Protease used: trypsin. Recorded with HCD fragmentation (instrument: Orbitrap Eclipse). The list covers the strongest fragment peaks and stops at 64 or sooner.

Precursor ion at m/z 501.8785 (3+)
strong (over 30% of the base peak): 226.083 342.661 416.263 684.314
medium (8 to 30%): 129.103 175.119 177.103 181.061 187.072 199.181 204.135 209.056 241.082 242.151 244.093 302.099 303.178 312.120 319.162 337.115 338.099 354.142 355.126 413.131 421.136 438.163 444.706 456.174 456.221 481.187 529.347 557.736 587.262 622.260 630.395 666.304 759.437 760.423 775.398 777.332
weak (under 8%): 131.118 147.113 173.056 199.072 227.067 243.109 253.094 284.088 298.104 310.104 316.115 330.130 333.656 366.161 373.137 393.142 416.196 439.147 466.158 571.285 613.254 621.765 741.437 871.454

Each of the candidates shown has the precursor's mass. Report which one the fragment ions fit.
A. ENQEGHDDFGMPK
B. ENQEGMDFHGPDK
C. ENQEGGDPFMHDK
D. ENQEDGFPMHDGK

D, ENQEDGFPMHDGK.

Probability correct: 99%
Peak annotations: {"y1-H2O": 129.103, "y1": 147.113, "internal DG": 173.056, "y2": 204.135, "b2-H2O": 226.083, "b2-NH3": 227.067, "internal NQ": 243.109, "b2": 244.093, "internal HD": 253.094, "internal EDG-H2O": 284.088, "internal EDG": 302.099, "y3": 319.162, "y6-H2O²⁺": 333.656, "y6²⁺": 342.661, "b3-H2O": 354.142, "b3-NH3": 355.126, "internal PMH": 366.161, "y7²⁺": 416.196, "y8²⁺": 444.706, "y4": 456.221, "internal PMHD": 481.187, "y10-H2O²⁺": 557.736, "y5": 587.262, "y11-H2O²⁺": 621.765, "y11-NH3²⁺": 622.260, "y6-H2O": 666.304, "y6": 684.314}
Another precursor seems to contribute: ENETLIQR, 2+, precursor 501.77. Ions: y1 175.119, y2 303.178, b3 373.137, y3 416.263, y4 529.347, y5 630.395, y6 759.437